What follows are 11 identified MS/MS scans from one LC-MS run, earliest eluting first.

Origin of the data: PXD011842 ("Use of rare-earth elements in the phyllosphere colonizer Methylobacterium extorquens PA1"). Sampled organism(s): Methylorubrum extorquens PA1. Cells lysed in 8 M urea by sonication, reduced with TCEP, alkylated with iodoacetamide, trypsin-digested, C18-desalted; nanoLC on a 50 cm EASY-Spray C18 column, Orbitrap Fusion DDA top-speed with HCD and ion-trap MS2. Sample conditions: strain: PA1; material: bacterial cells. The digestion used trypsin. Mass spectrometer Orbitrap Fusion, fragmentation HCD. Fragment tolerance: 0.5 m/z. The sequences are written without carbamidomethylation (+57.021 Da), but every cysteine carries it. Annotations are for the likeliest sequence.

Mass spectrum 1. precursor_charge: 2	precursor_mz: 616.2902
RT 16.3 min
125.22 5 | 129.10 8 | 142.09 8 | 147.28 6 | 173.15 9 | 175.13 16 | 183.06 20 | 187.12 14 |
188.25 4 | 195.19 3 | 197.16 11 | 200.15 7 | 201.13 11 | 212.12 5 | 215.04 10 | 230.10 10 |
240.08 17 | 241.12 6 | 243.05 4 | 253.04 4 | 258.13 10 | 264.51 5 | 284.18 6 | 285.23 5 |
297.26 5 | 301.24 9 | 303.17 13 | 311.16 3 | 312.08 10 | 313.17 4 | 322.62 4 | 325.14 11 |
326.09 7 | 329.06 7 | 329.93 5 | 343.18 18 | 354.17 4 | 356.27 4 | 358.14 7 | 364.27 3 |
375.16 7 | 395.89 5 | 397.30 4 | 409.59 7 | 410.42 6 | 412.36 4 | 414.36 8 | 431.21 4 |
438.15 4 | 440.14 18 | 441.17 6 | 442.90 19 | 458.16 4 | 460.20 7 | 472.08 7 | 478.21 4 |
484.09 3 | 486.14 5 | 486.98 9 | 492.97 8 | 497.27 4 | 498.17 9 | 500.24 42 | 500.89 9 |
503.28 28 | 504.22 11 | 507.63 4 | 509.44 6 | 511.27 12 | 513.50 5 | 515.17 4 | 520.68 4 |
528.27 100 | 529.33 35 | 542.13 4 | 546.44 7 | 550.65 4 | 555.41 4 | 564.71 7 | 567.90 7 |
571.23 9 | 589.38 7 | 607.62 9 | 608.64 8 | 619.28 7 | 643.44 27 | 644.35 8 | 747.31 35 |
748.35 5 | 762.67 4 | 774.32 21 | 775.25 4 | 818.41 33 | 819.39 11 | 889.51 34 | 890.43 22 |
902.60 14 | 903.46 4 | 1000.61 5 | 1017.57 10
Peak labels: 175.13 y1, 503.28 y4, 747.31 y6, 818.41 y7, 889.51 y8, 1017.57 y9, 215.04 b2, 414.36 b4, 500.24 y9-18^2, 197.16 b2-18, 397.30 b4-17, 187.12 a2, 325.14 b3-18 or y3-18, 343.18 y3 or b3, 607.62 p-18^2, 504.22 y4 13C, 748.35 y6 13C, 819.39 y7 13C, 890.43 y8 13C
Interpretation: LTQAAEDCPAR
Reliability: firm, 99%
Monoisotopic mass: 1230.5663 Da

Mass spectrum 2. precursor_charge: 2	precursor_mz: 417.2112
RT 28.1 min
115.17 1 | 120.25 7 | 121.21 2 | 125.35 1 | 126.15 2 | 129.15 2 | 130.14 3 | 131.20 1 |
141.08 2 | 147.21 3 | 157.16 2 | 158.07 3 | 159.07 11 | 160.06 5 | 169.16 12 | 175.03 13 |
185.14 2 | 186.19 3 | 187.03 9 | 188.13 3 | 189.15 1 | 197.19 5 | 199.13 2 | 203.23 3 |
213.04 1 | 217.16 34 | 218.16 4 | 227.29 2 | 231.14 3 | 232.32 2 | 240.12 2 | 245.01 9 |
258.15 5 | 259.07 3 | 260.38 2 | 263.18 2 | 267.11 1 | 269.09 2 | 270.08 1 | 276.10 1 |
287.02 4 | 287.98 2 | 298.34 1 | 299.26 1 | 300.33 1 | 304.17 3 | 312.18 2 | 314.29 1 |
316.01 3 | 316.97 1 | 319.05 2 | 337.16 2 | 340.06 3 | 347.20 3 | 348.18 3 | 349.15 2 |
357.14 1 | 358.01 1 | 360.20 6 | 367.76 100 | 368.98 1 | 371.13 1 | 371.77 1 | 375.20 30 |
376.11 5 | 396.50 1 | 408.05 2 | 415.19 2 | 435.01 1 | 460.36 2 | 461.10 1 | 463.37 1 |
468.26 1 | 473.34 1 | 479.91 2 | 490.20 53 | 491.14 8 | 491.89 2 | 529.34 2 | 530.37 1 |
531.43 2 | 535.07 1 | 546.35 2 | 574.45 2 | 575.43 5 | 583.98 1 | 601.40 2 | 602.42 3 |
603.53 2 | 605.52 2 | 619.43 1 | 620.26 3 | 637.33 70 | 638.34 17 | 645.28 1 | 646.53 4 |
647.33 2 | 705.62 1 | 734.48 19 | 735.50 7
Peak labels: 175.03 y1, 304.17 y2, 375.20 y3, 490.20 y4, 637.33 y5, 734.48 y6, 367.76 y6^2, 197.19 b2, 158.07 y1-17, 620.26 y5-17, 169.16 a2, 376.11 y3 13C, 491.14 y4 13C, 638.34 y5 13C, 735.50 y6 13C
Interpretation: VPFDAER
Reliability: firm, 99%
Monoisotopic mass: 832.4079 Da | Protein's organism: Methylorubrum extorquens

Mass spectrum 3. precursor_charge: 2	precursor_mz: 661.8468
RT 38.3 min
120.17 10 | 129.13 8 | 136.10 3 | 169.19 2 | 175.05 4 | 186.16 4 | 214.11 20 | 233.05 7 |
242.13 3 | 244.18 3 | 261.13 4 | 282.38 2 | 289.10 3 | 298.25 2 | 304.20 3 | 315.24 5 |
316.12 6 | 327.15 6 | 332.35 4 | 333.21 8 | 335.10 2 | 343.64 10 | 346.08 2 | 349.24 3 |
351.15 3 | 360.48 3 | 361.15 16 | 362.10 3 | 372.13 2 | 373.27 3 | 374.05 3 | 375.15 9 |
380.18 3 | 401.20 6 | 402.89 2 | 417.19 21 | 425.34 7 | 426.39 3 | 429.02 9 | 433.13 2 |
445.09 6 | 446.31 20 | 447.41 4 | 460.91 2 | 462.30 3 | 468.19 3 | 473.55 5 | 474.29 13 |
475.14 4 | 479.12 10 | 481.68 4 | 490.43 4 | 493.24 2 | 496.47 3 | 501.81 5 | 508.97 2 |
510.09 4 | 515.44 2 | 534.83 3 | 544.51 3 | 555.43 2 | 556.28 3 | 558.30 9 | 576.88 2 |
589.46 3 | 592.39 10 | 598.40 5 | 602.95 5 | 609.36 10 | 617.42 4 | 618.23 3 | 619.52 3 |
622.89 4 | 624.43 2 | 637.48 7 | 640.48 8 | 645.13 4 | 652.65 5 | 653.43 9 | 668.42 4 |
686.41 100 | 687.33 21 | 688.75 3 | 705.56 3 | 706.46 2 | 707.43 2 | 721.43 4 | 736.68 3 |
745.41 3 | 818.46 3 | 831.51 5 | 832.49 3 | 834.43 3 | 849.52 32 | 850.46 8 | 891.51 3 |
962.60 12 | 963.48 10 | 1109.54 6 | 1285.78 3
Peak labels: 417.19 y3, 589.46 y5, 686.41 y6, 343.64 y6^2, 849.52 y7, 962.60 y8, 1109.54 y9, 214.11 b3, 361.15 b4, 474.29 b5, 637.48 b6, 129.13 y1-18, 668.42 y6-18, 831.51 y7-18, 186.16 a3, 333.21 a4, 446.31 a5, 609.36 a6, 120.17 immonium F, 136.10 immonium Y, 362.10 b4 13C, 475.14 b5 13C, 687.33 y6 13C, 850.46 y7 13C
Interpretation: GGVFLYPGDNRK
Reliability: firm, 99%
Monoisotopic mass: 1321.6779 Da | Protein's organism: Methylorubrum extorquens

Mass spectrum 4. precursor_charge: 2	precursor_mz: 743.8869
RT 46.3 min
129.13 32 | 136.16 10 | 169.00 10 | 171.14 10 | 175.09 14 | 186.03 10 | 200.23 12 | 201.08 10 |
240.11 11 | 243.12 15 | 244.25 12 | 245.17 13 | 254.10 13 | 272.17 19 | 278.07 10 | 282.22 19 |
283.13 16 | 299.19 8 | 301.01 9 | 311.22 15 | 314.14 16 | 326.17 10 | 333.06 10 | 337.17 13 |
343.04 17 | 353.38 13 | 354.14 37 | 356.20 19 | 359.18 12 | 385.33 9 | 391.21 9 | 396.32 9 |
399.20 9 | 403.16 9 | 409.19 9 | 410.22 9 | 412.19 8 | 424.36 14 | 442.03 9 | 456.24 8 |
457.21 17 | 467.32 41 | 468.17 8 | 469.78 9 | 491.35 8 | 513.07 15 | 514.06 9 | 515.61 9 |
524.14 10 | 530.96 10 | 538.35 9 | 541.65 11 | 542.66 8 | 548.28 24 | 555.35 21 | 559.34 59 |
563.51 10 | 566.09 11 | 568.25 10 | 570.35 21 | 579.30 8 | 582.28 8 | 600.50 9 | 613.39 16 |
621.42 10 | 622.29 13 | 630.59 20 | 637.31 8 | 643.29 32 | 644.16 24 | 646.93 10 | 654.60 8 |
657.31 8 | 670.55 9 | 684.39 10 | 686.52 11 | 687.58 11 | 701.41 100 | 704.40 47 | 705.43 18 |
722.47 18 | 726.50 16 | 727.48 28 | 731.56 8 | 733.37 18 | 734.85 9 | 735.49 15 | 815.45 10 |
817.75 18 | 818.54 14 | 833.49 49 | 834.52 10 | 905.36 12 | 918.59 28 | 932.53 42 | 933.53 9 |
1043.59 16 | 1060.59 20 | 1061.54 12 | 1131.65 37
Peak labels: 491.35 y4, 548.28 y5, 704.40 y7, 833.49 y8, 932.53 y9, 1060.59 y10, 530.96 y10^2, 1131.65 y11, 687.58 y14^2, 171.14 b2, 356.20 b4, 555.35 b6, 129.13 y1-18, 815.45 y8-18, 1043.59 y10-17, 409.19 b5-18, 410.22 b5-17, 538.35 b6-17, 200.23 a3, 734.85 p-18^2, 705.43 y7 13C, 834.52 y8 13C, 933.53 y9 13C, 1061.54 y10 13C
Interpretation: LGGQAQVEGVGGTWK
Reliability: firm, 99%
Monoisotopic mass: 1485.7576 Da

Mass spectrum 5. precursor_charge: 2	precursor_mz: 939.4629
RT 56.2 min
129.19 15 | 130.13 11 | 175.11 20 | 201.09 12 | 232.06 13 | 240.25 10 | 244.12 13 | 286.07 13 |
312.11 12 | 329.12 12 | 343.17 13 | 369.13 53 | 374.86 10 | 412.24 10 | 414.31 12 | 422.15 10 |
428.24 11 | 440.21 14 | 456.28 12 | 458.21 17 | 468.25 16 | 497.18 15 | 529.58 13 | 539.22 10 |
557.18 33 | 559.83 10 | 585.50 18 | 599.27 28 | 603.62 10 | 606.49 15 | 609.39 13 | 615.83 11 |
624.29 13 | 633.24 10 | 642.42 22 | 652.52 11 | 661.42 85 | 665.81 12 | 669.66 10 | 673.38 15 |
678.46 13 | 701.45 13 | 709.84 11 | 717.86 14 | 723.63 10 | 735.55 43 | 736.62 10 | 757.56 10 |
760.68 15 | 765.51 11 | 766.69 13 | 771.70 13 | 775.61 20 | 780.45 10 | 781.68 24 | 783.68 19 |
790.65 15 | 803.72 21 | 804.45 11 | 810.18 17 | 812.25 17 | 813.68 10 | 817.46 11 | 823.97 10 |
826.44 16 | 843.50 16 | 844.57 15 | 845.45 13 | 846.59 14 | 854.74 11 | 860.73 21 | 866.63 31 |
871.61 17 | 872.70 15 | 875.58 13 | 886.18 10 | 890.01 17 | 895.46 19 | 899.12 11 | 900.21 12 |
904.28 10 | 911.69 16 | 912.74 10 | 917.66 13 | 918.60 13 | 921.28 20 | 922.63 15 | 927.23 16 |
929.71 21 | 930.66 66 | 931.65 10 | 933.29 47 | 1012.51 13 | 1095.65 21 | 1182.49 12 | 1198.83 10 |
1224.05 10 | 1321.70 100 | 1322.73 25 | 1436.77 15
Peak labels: 175.11 y1, 232.06 y2, 369.13 y3, 468.25 y4, 678.46 y6, 735.55 y7, 866.63 y8, 1095.65 y10, 1321.70 y12, 661.42 y12^2, 1436.77 y13, 775.61 y14^2, 890.01 y17^2, 329.12 b4, 557.18 b6, 1012.51 b10, 539.22 b6-18, 765.51 b8-18, 1182.49 b12-18, 129.19 a2, 244.12 a3, 414.31 a5, 930.66 p-18^2, 736.62 y7 13C, 1322.73 y12 13C
Interpretation: VGDGLDPETQMGPLVHGR
Reliability: firm, 99%
Monoisotopic mass: 1876.9101 Da

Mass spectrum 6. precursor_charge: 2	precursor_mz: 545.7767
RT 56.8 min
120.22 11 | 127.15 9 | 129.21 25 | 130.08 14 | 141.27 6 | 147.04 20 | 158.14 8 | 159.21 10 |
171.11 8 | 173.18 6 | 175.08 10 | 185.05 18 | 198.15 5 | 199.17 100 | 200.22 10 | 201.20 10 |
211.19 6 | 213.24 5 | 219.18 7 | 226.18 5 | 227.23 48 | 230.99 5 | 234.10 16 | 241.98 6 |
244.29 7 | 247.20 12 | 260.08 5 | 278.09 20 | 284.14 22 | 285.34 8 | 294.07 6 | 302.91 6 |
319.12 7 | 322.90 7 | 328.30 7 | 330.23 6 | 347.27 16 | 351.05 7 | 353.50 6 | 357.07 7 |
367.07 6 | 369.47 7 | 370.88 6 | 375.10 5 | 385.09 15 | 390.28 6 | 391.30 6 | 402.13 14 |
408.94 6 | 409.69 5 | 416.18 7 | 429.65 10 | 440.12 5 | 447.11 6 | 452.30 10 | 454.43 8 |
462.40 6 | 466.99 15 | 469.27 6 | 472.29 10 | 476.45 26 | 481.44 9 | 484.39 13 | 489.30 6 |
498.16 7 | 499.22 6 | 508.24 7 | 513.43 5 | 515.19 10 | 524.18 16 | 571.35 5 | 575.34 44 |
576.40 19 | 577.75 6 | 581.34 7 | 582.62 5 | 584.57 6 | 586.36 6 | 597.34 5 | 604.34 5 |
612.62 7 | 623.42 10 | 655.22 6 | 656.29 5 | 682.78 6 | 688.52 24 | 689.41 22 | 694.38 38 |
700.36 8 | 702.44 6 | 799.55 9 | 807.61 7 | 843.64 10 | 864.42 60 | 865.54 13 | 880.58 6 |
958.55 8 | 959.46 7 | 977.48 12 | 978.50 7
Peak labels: 147.04 y1, 278.09 y2, 508.24 y4, 623.42 y5, 694.38 y6, 864.42 y8, 977.48 y9, 227.23 b2, 284.14 b3, 129.21 y1-18, 199.17 a2, 865.54 y8 13C, 978.50 y9 13C
Interpretation: ILGLADDDMK
Reliability: firm, 99%
Monoisotopic mass: 1089.5376 Da

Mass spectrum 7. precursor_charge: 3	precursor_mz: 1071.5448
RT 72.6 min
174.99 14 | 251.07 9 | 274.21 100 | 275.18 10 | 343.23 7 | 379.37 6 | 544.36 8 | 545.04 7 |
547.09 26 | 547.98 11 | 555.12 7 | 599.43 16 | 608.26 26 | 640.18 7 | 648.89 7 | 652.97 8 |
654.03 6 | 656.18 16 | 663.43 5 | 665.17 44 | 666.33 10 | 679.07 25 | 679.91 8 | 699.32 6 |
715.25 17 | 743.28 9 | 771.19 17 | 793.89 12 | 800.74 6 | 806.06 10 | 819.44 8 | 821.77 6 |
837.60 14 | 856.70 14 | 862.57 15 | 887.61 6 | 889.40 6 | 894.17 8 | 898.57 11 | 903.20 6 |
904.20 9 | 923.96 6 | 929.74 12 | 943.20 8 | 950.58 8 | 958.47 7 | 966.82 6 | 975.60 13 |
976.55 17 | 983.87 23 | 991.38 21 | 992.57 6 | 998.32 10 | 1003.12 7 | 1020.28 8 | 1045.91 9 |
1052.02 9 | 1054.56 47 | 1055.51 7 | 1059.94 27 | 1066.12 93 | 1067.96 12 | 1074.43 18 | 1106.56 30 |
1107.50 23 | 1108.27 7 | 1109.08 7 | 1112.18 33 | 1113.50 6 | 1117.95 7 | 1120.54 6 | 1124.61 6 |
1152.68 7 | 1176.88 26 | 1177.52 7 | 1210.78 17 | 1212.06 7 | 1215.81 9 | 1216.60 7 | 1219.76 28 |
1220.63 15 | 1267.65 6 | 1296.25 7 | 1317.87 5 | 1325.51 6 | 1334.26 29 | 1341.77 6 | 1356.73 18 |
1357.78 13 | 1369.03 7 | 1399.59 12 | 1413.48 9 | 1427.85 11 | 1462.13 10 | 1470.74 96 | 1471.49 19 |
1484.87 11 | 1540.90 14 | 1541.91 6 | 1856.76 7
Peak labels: 174.99 y1, 274.21 y2, 547.09 y5, 862.57 y8, 991.38 y9, 1106.56 y10, 1356.73 y12, 679.07 y12^2, 1484.87 y13, 943.20 y17^2, 819.44 y22^3, 887.61 b8, 1215.81 b11, 608.26 b11^2, 665.17 b12^2, 1427.85 b13, 1540.90 b14, 771.19 b14^2, 1054.56 b19^2, 1210.78 b22-18^2, 743.28 y20^3 or y13^2, 1219.76 y11 or b22^2, 547.98 y5 13C, 992.57 y9 13C, 1107.50 y10 13C, 1357.78 y12 13C, 1541.91 b14 13C
Interpretation: YANGRPVEVTQIVLSTQHLDESLDSADVR
Reliability: firm, 99%
Monoisotopic mass: 3211.6109 Da | Protein's organism: Methylorubrum extorquens

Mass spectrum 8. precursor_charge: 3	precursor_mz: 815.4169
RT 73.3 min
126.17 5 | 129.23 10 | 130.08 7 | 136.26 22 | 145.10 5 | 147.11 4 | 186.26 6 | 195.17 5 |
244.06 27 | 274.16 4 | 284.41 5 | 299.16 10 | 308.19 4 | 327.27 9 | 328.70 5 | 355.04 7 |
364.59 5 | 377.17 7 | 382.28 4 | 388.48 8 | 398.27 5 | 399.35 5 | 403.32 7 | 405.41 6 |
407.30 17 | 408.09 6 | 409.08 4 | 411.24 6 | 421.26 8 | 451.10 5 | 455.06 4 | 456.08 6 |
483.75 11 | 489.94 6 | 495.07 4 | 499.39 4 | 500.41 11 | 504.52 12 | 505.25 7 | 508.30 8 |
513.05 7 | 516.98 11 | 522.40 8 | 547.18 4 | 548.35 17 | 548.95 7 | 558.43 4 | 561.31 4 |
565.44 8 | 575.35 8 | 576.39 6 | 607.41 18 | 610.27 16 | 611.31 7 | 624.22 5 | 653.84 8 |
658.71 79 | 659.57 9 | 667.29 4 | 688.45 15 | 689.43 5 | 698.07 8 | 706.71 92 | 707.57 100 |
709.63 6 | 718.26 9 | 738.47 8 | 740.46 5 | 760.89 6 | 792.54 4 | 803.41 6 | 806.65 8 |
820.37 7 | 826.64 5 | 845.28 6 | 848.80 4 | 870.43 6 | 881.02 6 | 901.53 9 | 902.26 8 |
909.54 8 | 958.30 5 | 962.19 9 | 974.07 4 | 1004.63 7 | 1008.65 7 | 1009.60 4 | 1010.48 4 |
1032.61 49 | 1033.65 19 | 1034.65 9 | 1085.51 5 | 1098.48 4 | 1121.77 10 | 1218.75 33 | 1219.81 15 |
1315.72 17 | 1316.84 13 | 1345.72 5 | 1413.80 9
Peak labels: 147.11 y1, 407.30 y3, 508.30 y4, 806.65 y7, 1008.65 y9, 1121.77 y10, 1218.75 y11, 610.27 y11^2, 1315.72 y12, 658.71 y12^2, 327.27 b2, 901.53 b8, 1032.61 b9, 516.98 b9^2, 565.44 b10^2, 129.23 y1-18, 698.07 y13-18^2, 299.16 a2, 1004.63 a9, 706.71 y13^2 or y20^3, 136.26 immonium Y, 1009.60 y9 13C, 1033.65 b9 13C, 1219.81 y11 13C, 1316.84 y12 13C
Interpretation: YYPGHVIAMPPPLSDGQLTYPK
Reliability: firm, 99%
Monoisotopic mass: 2443.2246 Da | Protein's organism: Methylorubrum extorquens

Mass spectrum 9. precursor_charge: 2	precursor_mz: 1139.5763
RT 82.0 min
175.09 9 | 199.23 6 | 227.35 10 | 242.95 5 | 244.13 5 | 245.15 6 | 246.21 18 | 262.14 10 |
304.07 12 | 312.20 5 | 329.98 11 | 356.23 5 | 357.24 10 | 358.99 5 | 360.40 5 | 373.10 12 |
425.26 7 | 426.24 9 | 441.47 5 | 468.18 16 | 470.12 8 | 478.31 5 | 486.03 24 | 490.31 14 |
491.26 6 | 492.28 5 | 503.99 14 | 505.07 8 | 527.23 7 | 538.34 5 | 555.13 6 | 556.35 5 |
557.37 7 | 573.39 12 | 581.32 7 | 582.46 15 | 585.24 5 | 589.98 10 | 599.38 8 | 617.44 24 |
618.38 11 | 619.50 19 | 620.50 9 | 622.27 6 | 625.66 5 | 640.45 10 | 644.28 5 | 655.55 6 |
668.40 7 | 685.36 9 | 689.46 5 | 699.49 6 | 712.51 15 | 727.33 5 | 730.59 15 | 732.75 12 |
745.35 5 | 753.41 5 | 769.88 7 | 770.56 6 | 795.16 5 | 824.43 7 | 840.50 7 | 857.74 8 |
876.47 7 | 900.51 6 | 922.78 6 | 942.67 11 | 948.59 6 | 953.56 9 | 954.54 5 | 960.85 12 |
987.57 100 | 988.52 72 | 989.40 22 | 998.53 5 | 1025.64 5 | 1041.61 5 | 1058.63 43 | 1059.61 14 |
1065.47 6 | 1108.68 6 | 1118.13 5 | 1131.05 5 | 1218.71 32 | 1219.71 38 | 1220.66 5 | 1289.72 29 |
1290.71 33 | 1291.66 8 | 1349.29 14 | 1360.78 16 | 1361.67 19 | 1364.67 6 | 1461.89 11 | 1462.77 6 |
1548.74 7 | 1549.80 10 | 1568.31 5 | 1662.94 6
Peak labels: 175.09 y1, 246.21 y2, 490.31 y4, 619.50 y5, 987.57 y9, 1058.63 y10, 1218.71 y11, 1289.72 y12, 1360.78 y13, 1461.89 y14, 1548.74 y15, 227.35 b2, 617.44 b6, 730.59 b7, 1220.66 b12, 1291.66 b13, 1041.61 y10-17, 599.38 b6-18, 712.51 b7-18, 900.51 b9-18, 199.23 a2, 491.26 y4 13C, 618.38 b6 13C, 620.50 y5 13C, 988.52 y9 13C, 1059.61 y10 13C, 1462.77 y14 13C
Interpretation: LISSSELSTAACAPGTLEMLAR
Reliability: firm, 99%
Monoisotopic mass: 2277.1345 Da | Protein's organism: Methylorubrum extorquens

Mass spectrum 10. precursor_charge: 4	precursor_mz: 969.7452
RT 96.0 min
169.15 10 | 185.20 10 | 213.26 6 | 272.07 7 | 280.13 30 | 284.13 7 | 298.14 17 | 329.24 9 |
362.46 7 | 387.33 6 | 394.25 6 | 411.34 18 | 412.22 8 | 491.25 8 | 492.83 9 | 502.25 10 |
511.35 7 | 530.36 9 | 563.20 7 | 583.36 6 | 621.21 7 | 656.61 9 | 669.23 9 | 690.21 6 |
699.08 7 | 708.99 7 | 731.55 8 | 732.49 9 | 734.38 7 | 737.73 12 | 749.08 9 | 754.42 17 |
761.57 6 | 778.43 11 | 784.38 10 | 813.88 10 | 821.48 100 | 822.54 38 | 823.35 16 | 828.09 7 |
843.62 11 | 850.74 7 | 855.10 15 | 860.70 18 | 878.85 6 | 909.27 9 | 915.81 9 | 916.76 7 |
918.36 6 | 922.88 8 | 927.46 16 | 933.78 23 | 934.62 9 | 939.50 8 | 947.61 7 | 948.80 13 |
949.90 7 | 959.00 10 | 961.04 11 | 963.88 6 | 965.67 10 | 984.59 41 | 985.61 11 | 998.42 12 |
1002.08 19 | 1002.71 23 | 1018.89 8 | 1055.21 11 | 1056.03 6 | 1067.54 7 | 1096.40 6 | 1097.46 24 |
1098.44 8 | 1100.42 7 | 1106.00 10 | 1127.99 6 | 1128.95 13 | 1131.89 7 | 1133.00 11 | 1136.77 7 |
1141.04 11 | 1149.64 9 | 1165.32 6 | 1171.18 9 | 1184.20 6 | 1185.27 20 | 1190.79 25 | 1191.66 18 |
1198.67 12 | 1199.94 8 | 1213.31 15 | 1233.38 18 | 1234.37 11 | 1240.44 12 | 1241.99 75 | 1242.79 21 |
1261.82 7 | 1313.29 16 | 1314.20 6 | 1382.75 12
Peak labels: 821.48 y7, 411.34 y7^2, 984.59 y8, 492.83 y8^2, 1097.46 y9, 1198.67 y10, 213.26 b2, 284.13 b3, 933.78 b16^2, 998.42 b17^2, 1055.21 b18^2, 737.73 b19^3, 1241.99 b22^2, 927.46 b25^3, 185.20 a2, 1106.00 b19^2 or b29^3, 822.54 y7 13C, 985.61 y8 13C, 1098.44 y9 13C
Interpretation: IVAVDDKFMFTVRDEVENTSANPVTLYPYSLVSR
Reliability: firm, 99%
Monoisotopic mass: 3874.9451 Da | Protein's organism: Methylorubrum extorquens

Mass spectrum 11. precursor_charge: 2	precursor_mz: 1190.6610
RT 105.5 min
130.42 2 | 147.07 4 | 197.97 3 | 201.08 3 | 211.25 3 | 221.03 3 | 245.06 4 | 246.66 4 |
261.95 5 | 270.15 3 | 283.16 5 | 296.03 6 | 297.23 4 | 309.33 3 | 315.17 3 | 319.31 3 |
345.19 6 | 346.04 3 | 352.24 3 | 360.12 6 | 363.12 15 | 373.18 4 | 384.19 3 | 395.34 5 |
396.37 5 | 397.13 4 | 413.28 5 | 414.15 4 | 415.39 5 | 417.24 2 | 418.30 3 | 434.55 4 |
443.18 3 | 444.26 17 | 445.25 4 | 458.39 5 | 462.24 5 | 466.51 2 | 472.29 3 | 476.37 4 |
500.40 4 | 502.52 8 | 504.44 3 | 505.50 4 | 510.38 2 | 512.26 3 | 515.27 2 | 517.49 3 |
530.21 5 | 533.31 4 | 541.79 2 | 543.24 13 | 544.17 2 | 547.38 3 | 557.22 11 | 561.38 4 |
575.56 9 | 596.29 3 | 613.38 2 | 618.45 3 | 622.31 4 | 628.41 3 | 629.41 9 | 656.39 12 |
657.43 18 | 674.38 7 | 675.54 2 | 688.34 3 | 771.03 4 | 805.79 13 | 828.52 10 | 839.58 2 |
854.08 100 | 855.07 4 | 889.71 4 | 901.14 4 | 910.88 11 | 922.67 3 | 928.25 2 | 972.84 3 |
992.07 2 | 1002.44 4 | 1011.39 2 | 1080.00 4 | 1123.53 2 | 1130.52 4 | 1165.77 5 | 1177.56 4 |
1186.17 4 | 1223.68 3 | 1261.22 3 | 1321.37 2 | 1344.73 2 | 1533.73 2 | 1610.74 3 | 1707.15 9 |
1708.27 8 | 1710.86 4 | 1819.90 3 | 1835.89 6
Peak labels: 688.34 y6, 1130.52 y10, 622.31 y11^2, 1344.73 y12, 805.79 y15^2, 854.08 y16^2, 910.88 y17^2, 363.12 b3, 462.24 b4, 561.38 b5, 674.38 b6, 245.06 b2-17, 345.19 b3-18, 444.26 b4-18, 543.24 b5-18, 656.39 b6-18, 657.43 b6-17, 533.31 a5, 544.17 b5-18 13C, 675.54 b6 13C
Interpretation: FNTVVLPPPATIEAEIAIVETR
Reliability: firm, 98%
Monoisotopic mass: 2379.3050 Da